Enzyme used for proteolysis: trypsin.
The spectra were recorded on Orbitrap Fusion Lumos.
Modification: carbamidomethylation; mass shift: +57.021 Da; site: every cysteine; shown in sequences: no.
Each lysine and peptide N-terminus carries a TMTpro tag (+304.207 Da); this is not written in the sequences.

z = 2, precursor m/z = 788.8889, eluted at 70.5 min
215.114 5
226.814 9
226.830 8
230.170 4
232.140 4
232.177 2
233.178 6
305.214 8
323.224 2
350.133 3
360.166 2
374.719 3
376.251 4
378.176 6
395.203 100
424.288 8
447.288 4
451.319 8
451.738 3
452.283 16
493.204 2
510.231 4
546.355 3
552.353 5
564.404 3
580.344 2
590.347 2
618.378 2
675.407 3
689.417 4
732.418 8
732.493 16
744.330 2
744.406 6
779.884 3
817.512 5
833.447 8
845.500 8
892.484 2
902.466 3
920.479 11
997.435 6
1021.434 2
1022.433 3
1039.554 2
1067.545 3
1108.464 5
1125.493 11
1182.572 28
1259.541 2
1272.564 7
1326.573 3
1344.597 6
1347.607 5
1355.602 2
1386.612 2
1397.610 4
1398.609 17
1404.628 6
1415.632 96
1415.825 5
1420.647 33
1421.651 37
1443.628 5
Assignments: 232.14 y(2) | 395.20 y(3) | 510.23 y(4) | 744.33 y(6) | 997.44 y(9) | 1125.49 y(10) | 452.28 b(1) | 580.34 b(2) | 833.45 b(5) | 920.48 b(6) | 1067.55 b(7) | 1182.57 b(8) | 215.11 y(2)-NH3 | 378.18 y(3)-NH3 | 493.20 y(4)-NH3 | 1108.46 y(10)-NH3 | 902.47 b(6)-H2O | 424.29 a(1) | 892.48 a(6) | 1039.55 a(7) | 779.88 precursor-H2O 2+ | 350.13 SFD internal | 305.21 cleaved tag
Best hit: FQD(-h2o)VGSFDYGR
Estimated probability: 85%
Mods: dehydration on D3
Explained intensity: 40%
Cleavages seen: 7 of 10
Neutral mass: 1575.763 Da
Residues whose order the peaks leave open: D3-G5, G10-R11